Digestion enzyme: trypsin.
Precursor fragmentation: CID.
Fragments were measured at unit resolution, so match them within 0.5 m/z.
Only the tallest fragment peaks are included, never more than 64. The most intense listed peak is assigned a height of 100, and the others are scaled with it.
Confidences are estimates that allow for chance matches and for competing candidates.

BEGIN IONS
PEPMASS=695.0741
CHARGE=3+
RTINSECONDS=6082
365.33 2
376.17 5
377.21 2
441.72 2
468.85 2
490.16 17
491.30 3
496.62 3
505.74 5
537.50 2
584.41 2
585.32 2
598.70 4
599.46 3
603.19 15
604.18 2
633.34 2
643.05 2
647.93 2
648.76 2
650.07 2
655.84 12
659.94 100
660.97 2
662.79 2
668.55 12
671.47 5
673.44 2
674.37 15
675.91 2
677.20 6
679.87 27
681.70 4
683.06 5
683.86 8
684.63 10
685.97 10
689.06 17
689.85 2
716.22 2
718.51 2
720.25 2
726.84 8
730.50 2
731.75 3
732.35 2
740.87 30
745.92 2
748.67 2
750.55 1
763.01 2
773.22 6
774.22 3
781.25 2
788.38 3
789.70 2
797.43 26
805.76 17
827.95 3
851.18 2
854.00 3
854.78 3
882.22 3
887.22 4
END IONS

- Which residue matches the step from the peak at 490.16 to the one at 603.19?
  Gap: 113.03 | Match: leucine or isoleucine (L/I) | Residue mass: 113.08

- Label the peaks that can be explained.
  376.17  y1
490.16  y2
491.30  y2 M+1
505.74  b7(2+)
598.70  b8(2+)
603.19  y3
604.18  y3 M+1
655.84  b9(2+)
684.63  b10(2+)
689.06  precursor-H2O(3+)
740.87  b11(2+)
773.22  y5
774.22  y5 M+1
797.43  b12(2+)
882.22  b6

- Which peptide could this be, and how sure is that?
  1. [TMT6plex]-TLHSLTQWNGLINK[TMT6plex] [almost certain, 99%]

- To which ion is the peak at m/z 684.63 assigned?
  Assignment for m/z 684.63: b10(2+), i.e. the first 10 residues (TLHSLTQWNG), charge 2+.

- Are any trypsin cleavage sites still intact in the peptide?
  No, none.